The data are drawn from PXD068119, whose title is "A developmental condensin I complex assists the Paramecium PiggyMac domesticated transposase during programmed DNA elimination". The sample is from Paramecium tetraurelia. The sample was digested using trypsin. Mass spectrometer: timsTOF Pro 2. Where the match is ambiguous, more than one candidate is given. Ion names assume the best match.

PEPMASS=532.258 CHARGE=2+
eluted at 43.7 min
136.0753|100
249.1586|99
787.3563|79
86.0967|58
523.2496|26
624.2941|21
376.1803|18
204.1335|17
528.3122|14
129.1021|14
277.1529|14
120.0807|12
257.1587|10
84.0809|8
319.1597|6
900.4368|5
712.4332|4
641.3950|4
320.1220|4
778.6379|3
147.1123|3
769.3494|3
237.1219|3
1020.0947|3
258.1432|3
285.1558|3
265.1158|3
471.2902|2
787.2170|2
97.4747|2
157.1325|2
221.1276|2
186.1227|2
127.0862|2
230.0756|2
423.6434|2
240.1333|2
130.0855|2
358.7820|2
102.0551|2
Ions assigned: 84.08 -> immonium K-NH3, 86.10 -> immonium L/I, 120.08 -> immonium F, 129.10 -> y1-H2O, 130.09 -> y1-NH3, 136.08 -> immonium Y, 147.11 -> y1, 186.12 -> y2-H2O, 204.13 -> y2, 230.08 -> internal-GDG, 237.12 -> internal-YT-CO, 249.16 -> a2, 265.12 -> internal-YT, 277.15 -> b2, 319.16 -> y3, 320.12 -> internal-FGD, 376.18 -> y4, 523.25 -> y5, 624.29 -> y6, 769.35 -> y7-H2O, 787.36 -> y7, 900.44 -> y8
Sequence: YIYTFGDGK - confident, 99%
Share of listed intensity explained: 89% | Bonds covered: 8 of 8 | Observed mass: 1062.501 Da | Order taken from the database: none